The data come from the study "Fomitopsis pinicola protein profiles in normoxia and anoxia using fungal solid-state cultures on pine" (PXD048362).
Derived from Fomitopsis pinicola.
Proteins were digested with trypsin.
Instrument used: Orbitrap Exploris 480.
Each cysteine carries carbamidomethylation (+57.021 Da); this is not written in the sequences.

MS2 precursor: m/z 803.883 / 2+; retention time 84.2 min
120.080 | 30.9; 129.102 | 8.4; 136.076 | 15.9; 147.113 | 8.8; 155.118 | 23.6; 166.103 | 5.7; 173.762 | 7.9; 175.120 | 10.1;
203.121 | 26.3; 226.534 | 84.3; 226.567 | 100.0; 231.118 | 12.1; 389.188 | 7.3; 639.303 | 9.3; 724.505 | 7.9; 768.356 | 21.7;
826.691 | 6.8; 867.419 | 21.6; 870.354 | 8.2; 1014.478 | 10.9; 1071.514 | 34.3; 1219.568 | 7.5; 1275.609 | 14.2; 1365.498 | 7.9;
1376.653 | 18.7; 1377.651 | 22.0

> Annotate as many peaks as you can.
175.120 y1 +R
639.303 y5
768.356 y6 +E
867.419 y7 +V
1014.478 y8 +F
1071.514 y9 +G
1275.609 y11 +GF
1376.653 y12 +T
231.118 b2 +VM
389.188 b4 +TG
203.121 a2
120.080 imm. F
1377.651 y12 isotope

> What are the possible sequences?
#1 VMTGFGFVEFESTR (prob. 99%)

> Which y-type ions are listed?
y1, y5, y6, y7, y8, y9, y11 and y12.

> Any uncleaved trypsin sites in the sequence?
None were missed.